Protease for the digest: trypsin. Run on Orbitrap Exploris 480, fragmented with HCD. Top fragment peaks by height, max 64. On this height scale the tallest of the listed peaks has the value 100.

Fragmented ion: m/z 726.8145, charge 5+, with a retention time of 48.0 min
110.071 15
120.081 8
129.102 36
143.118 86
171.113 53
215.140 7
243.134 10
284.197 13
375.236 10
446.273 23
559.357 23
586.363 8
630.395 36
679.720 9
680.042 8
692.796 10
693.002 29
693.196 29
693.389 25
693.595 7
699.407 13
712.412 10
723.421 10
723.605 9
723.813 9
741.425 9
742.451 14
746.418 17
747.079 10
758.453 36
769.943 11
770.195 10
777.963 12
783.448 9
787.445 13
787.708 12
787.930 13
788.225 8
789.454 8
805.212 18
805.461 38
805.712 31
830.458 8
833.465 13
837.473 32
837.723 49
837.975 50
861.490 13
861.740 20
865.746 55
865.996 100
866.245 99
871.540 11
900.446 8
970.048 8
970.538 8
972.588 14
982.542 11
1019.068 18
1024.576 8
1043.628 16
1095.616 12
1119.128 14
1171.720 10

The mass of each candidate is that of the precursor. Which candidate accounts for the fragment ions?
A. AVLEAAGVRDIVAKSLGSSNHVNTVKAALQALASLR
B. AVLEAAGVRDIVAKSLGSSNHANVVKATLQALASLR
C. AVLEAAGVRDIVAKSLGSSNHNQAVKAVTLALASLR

Final answer: B, AVLEAAGVRDIVAKSLGSSNHANVVKATLQALASLR.

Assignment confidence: confident
Fragment matches: 375.236 y3; 446.273 y4; 559.357 y5; 630.395 y6; 758.453 y7; 871.540 y8; 972.588 y9; 1043.628 y10; 1171.720 y11; 586.363 y11 2+; 742.451 y14 2+; 777.963 y15 2+; 1019.068 y20 2+; 679.720 y20 3+; 1119.128 y22 2+; 746.418 y22 3+; 692.796 y34 5+; 171.113 b2; 284.197 b3; 982.542 b10; 1095.616 b11; 970.048 b20 2+; 1024.576 b31 3+; 741.425 y7-NH3; 693.389 b8-H2O; 143.118 a2; 723.421 prec-NH3 5+; 215.140 internal-TL; 243.134 internal-LE; 110.071 H immonium; 693.002 y34 5+ isotope